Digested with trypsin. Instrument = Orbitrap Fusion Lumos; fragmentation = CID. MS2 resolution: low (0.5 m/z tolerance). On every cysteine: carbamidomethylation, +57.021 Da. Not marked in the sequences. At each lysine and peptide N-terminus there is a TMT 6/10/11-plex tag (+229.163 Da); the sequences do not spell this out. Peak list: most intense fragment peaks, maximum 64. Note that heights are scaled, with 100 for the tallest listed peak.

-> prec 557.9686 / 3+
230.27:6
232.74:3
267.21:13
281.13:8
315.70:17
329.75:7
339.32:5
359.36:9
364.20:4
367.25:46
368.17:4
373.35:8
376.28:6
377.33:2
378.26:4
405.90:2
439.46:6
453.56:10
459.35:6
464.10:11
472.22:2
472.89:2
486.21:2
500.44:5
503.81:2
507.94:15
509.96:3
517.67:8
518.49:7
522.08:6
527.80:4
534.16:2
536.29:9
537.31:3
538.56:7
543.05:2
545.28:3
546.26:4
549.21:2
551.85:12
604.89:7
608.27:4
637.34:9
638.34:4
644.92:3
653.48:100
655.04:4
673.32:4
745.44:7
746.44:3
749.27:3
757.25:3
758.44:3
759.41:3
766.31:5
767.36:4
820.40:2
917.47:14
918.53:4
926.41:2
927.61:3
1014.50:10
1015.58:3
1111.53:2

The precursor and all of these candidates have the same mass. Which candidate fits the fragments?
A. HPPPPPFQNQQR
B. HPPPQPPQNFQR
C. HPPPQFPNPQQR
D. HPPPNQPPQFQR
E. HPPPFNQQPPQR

Answer: A, HPPPPPFQNQQR. Looking at matched b and y ions, we get 18 for A, 11 for B, 12 for C, 11 for D and 12 for E.

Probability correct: 99%
Fragment matches: [(339.32, "a1"), (367.25, "b1"), (368.17, "b1 M+1"), (459.35, "y7(2+)"), (464.10, "b2"), (500.44, "b7(2+)"), (507.94, "y8(2+)"), (545.28, "y4"), (604.89, "y10(2+)"), (653.48, "y11(2+)"), (673.32, "y5"), (820.40, "y6"), (917.47, "y7"), (918.53, "y7 M+1"), (1014.50, "y8"), (1015.58, "y8 M+1"), (1111.53, "y9")]